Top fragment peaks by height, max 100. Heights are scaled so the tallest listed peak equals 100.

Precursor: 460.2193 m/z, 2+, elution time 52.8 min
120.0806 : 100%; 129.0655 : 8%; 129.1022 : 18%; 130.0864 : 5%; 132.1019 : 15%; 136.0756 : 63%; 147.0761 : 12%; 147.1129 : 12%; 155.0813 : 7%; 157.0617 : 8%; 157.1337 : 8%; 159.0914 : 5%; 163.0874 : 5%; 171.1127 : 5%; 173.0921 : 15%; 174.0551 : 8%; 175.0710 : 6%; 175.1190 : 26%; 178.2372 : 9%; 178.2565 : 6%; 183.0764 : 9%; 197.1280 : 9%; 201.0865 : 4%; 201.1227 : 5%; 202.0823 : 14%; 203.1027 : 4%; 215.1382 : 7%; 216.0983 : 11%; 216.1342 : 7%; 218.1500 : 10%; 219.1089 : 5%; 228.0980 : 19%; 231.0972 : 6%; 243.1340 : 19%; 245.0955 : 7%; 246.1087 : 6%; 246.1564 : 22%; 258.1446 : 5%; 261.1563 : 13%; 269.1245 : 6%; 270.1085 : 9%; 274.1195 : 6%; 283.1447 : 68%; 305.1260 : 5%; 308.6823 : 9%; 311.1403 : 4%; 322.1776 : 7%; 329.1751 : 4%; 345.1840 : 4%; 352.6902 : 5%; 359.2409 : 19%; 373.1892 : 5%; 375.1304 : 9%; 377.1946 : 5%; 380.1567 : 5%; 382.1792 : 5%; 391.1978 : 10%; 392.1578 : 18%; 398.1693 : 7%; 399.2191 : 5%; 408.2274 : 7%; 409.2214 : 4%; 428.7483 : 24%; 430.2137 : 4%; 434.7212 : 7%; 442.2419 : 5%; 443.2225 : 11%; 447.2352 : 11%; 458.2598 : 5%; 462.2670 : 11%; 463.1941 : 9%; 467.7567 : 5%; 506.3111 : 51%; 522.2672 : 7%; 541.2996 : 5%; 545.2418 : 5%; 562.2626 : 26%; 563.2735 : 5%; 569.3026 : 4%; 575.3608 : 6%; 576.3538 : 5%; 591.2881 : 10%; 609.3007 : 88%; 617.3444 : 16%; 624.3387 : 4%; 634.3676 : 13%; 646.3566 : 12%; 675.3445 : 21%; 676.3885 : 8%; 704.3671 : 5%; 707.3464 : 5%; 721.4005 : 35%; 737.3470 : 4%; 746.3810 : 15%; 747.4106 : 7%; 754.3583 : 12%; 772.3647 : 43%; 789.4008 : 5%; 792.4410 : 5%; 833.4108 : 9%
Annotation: 147.1129 y1 +K | 218.1500 y2 +A | 408.2274 y3 +W(kyn) | 522.2672 y4 +N | 609.3007 y5 +S | 772.3647 y6 +Y | 311.1403 b2 +FY | 398.1693 b3 +S | 129.1022 y1-18 | 130.0864 y1-17 | 201.1227 y2-17 | 391.1978 y3-17 | 591.2881 y5-18 | 754.3583 y6-18 | 380.1567 b3-18 | 283.1447 a2 | 392.1578 SNW(kyn) internal | 463.1941 SNW(kyn)A internal | 120.0806 Imm-F | 136.0756 Imm-Y | 159.0914 Imm-W
Candidate: FYSNW(kyn)AK
Reliability: 90%
Calculated monoisotopic mass: 918.4236 Da; Precursor mass error: +0.5 ppm; Source protein: Large ribosomal subunit protein uL3 (rpl-3, P50880); Position in protein: 118-124; Observed mass: 918.424 Da

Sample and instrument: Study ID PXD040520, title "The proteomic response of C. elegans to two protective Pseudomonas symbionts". In terms of species, the sample is from Caenorhabditis elegans. The sample: material: whole body; genotype: wild type; treatment: Escherichia coli OP50 (control); time: 12 h post L4 (young adult); medium: peptone-free medium plates. Cleaved with trypsin. Spectra from Orbitrap Fusion Lumos, fragmentation method HCD.